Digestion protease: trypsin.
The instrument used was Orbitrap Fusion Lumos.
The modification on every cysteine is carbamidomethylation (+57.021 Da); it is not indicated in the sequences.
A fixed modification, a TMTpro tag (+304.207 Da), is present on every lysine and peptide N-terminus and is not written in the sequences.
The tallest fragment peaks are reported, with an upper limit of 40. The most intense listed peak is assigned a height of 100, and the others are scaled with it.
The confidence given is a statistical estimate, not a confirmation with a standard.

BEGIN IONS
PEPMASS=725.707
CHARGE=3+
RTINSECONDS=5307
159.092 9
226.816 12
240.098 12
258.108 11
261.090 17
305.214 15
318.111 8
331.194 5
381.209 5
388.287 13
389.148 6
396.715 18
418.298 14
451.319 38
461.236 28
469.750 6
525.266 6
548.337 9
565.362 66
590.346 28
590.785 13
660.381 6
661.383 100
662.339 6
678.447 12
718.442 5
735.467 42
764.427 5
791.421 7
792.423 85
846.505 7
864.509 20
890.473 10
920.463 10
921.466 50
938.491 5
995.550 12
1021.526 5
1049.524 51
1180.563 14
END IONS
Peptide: IGDAMEQMMEGLNK - very high
Modifications: only the fixed ones; Elemental formula: C79[13C]14H157N19[15N]4O29S3; Calculated monoisotopic mass: 2174.1031 Da; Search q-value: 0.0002; Neutral mass: 2174.099 Da; Residues whose order the peaks leave open: G2-D3
Assignments:
b4	661.383
b5	792.423
y2	565.362
b7	1049.524
b6	921.466
y4	735.467
y1	451.319
b3	590.346
y5	864.509
internal ME	261.090
intact tag	305.214
b1	418.298
b8	1180.563
y3	678.447
internal EQ-H2O	240.098
y6	995.550
internal EQ	258.108
y2-NH3	548.337
internal DAM	318.111
y5-H2O	846.505
internal MEQ	389.148
a5	764.427
y4-NH3	718.442
a7	1021.526